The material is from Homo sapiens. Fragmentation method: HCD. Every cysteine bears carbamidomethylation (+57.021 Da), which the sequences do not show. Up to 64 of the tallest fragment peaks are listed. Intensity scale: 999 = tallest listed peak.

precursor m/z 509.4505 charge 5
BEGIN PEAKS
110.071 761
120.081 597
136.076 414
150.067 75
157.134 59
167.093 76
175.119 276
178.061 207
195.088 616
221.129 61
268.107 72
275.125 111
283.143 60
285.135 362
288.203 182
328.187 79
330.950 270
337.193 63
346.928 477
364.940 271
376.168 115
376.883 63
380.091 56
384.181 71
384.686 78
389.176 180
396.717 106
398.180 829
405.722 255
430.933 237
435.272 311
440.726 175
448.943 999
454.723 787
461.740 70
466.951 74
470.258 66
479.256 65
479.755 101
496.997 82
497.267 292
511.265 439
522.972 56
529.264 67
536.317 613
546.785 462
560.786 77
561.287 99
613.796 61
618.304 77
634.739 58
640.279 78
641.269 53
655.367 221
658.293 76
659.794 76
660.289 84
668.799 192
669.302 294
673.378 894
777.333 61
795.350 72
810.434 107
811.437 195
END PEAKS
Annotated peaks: {"175.119": "y1+", "288.203": "y2+", "435.272": "y3+", "536.317": "y4+", "673.378": "y5+", "337.193": "y5++", "810.434": "y6+", "405.722": "y6++", "479.256": "y7++", "560.786": "y8++", "618.304": "y9++", "285.135": "b2+", "655.367": "y5-H2O+", "328.187": "y5-H2O++", "396.717": "y6-H2O++", "110.071": "imm. H", "120.081": "imm. F", "136.076": "imm. Y", "561.287": "y8++ isotope"}
Peptide candidates: {"HFNTTHLLALCDYFHHTFIR": 0.90}
Elemental formula: C118H167N33O29S; Error: -6.6 ppm; Share of listed intensity explained: 38%; Bond coverage: 10 of 19; Organism: Homo sapiens; Neutral mass: 2542.216 Da